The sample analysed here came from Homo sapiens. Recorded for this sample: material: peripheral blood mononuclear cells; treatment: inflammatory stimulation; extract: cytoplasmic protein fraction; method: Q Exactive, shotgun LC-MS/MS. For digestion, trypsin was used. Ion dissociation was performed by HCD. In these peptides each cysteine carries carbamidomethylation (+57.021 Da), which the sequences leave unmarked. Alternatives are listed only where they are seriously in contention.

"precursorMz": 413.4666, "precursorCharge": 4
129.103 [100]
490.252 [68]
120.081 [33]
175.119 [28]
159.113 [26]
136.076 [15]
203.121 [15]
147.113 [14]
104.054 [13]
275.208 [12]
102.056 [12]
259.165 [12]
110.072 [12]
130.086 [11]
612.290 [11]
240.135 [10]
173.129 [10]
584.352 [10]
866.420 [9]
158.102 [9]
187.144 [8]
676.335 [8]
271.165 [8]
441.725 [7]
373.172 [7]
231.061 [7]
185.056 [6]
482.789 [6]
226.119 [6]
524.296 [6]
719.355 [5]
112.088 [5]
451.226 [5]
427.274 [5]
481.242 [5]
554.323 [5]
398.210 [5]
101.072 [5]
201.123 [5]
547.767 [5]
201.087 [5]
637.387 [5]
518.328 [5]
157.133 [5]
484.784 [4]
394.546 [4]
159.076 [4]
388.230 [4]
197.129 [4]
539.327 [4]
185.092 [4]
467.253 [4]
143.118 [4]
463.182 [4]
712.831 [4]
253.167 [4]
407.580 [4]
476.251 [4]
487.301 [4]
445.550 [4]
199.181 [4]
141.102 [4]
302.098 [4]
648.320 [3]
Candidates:
1) LSVKEDPSYDSVRR | very high
Modifications: none
Chemical formula: C70H115N21O25
Share of listed intensity explained: 33%
Bond coverage: 9 of 13
Protein match: Friend leukemia integration 1 transcription factor (FLI1, Q01543)
Position in protein: 214-227
Neutral mass: 1649.837 Da
Order not shown by the fragments: L1-S2, Y9-D10, S11-R13
Matched peaks: 490.25 -> y8^2, 175.12 -> y1, 136.08 -> Imm-Y, 102.06 -> Imm-E, 259.17 -> y4^2, 612.29 -> y10^2, 173.13 -> a2, 676.34 -> y11^2, 441.73 -> y7^2, 373.17 -> int(KED), 112.09 -> Imm-R-NH3, 451.23 -> y11^3, 481.24 -> y8-H2O^2, 398.21 -> y6^2, 201.12 -> b2, 547.77 -> y9^2, 463.18 -> int(DPSY)